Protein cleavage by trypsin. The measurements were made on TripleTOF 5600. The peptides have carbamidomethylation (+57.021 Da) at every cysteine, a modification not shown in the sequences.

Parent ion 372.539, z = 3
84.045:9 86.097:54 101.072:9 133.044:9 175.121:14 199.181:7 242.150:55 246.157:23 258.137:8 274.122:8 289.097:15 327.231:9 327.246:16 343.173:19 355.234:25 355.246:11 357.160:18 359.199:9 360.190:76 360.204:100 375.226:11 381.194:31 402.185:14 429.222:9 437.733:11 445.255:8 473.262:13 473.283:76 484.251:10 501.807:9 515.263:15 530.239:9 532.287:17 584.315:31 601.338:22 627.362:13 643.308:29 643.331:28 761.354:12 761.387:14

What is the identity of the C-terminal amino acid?
R, arginine.

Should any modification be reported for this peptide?
None to report.

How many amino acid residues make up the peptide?
Its length is 10 residues.

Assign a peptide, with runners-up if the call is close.
AGIICQLNAR [0.90]

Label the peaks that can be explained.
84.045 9 imm(Q-NH3)
86.097 54 imm(L/I)
101.072 9 a2
133.044 9 imm(C(cam))
175.121 14 y1
199.181 7 n/a
242.150 55 b3
246.157 23 y2
258.137 8 n/a
274.122 8 int(IC)
289.097 15 int(CQ)
327.231 9 n/a
327.246 16 n/a
343.173 19 y3-NH3
355.234 25 b4
355.246 11 n/a
357.160 18 n/a
359.199 9 n/a
360.190 76 n/a
360.204 100 y3
375.226 11 n/a
381.194 31 y6²⁺
402.185 14 int(ICQ)
429.222 9 y7-NH3²⁺
437.733 11 y7²⁺
445.255 8 n/a
473.262 13 n/a
473.283 76 y4
484.251 10 n/a
501.807 9 n/a
515.263 15 b5
530.239 9 n/a
532.287 17 n/a
584.315 31 y5-NH3
601.338 22 y5
627.362 13 n/a
643.308 29 n/a
643.331 28 b6
761.354 12 n/a
761.387 14 y6

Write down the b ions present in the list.
b3, b4, b5 and b6.

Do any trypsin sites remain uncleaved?
None present.